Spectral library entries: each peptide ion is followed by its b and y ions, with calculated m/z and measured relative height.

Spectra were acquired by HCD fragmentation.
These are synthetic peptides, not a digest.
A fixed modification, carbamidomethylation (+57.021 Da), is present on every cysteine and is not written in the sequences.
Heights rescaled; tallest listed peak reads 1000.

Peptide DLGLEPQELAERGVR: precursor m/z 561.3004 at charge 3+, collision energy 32
175.119 : 24 = y1
229.118 : 91 = b2
286.140 : 126 = b3
308.680 : 2 = y5(2+)
331.209 : 6 = y3
344.198 : 4 = y6(2+)
399.224 : 20 = b4
400.741 : 15 = y7(2+)
465.262 : 9 = y8(2+)
487.310 : 15 = y4
528.266 : 9 = b5
529.291 : 17 = y9(2+)
577.817 : 647 = y10(2+)
642.339 : 297 = y11(2+)
676.346 : 2 = b12(2+)
698.881 : 114 = y12(2+)
727.392 : 1000 = y13(2+)
783.934 : 3 = y14(2+)
800.474 : 7 = y7
929.516 : 3 = y8
1057.575 : 2 = y9
1154.628 : 4 = y10

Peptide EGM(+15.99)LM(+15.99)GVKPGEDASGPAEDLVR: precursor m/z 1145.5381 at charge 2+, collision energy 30
175.119 : 127 = y1
274.187 : 24 = y2
334.107 : 76 = b3
387.271 : 240 = y3
447.191 : 40 = b4
502.298 : 87 = y4
594.226 : 37 = b5
651.248 : 36 = b6
658.310 : 59 = y13(2+)
706.836 : 55 = y14(2+)
750.316 : 112 = b7
770.884 : 88 = y15(2+)
799.431 : 38 = y7
848.929 : 43 = y17(2+)
856.452 : 57 = y8
878.411 : 31 = b8
922.446 : 47 = y18(2+)
943.484 : 71 = y9
1014.521 : 335 = y10
1129.548 : 87 = y11
1276.555 : 44 = b12
1315.612 : 71 = y13
1412.665 : 1000 = y14
1540.760 : 202 = y15
1639.829 : 32 = y16
1696.850 : 56 = y17

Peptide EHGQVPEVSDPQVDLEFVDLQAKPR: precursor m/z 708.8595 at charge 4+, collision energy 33
175.119 : 48 = y1
267.109 : 200 = b2
272.172 : 300 = y2
276.132 : 8 = b5(2+)
300.185 : 13 = y5(2+)
324.130 : 61 = b3
324.659 : 82 = b6(2+)
356.727 : 65 = y6(2+)
389.180 : 91 = b7(2+)
400.267 : 126 = y3
414.240 : 32 = y7(2+)
438.714 : 41 = b8(2+)
452.189 : 354 = b4
463.775 : 32 = y8(2+)
471.304 : 211 = y4
482.230 : 19 = b9(2+)
537.309 : 117 = y9(2+)
539.744 : 6 = b10(2+)
551.257 : 1000 = b5
553.302 : 75 = y14(3+)
585.653 : 331 = y15(3+)
588.270 : 7 = b11(2+)
599.362 : 211 = y5
601.830 : 81 = y10(2+)
623.995 : 7 = y16(3+)
648.310 : 37 = b6
652.299 : 7 = b12(2+)
658.372 : 79 = y11(2+)
712.446 : 256 = y6
715.886 : 176 = y12(2+)
759.347 : 88 = b14(2+)
765.420 : 212 = y13(2+)
777.353 : 473 = b7
827.473 : 360 = y7
829.449 : 144 = y14(2+)
876.421 : 90 = b8
877.975 : 545 = y15(2+)
926.542 : 200 = y8
935.489 : 51 = y16(2+)
963.453 : 19 = b9
979.005 : 68 = y17(2+)
1028.539 : 34 = y18(2+)
1073.610 : 239 = y9
1078.480 : 82 = b10
1202.653 : 172 = y10
1303.591 : 7 = b12
1315.737 : 81 = y11
1430.764 : 147 = y12
1529.832 : 81 = y13
1657.891 : 12 = y14

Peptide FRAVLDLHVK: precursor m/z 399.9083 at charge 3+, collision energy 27
147.113 : 72 = y1
188.111 : 23 = b3(2+)
192.124 : 110 = y3(2+)
237.645 : 41 = b4(2+)
246.181 : 129 = y2
248.666 : 442 = y4(2+)
294.187 : 18 = b5(2+)
304.177 : 73 = b2
306.179 : 72 = y5(2+)
351.700 : 42 = b6(2+)
362.721 : 85 = y6(2+)
375.214 : 230 = b3
383.240 : 302 = y3
412.255 : 2 = y7(2+)
474.282 : 1000 = b4
476.772 : 85 = b8(2+)
496.324 : 230 = y4
525.825 : 20 = y9(2+)
526.306 : 21 = b9(2+)
587.366 : 107 = b5
611.351 : 558 = y5
702.393 : 498 = b6
724.435 : 135 = y6
815.477 : 95 = b7
952.536 : 3 = b8

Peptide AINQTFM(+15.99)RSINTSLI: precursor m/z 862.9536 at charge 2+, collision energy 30
185.128 : 378 = b2
245.186 : 619 = y2
299.171 : 350 = b3
427.230 : 163 = b4
528.278 : 371 = b5
533.261 : 195 = b9(2+)
646.824 : 447 = b11(2+)
675.346 : 242 = b6
697.348 : 385 = b12(2+)
903.526 : 227 = y8
978.483 : 168 = b8
1065.515 : 324 = b9
1178.599 : 1000 = b10
1197.630 : 299 = y10
1292.642 : 538 = b11
1298.677 : 360 = y11
1393.689 : 268 = b12
1480.721 : 226 = b13

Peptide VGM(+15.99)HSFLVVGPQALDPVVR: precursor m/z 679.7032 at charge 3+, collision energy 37
175.119 : 159 = y1
235.658 : 25 = y4(2+)
274.187 : 32 = y2
441.191 : 28 = b4
470.309 : 1000 = y4
497.788 : 56 = y9(2+)
522.271 : 64 = b10(2+)
528.224 : 40 = b5
585.336 : 96 = y5
675.292 : 68 = b6
698.420 : 191 = y6
769.457 : 249 = y7
788.376 : 243 = b7
887.444 : 195 = b8
897.515 : 102 = y8
986.513 : 57 = b9
994.568 : 83 = y9
1043.534 : 43 = b10
1051.589 : 92 = y10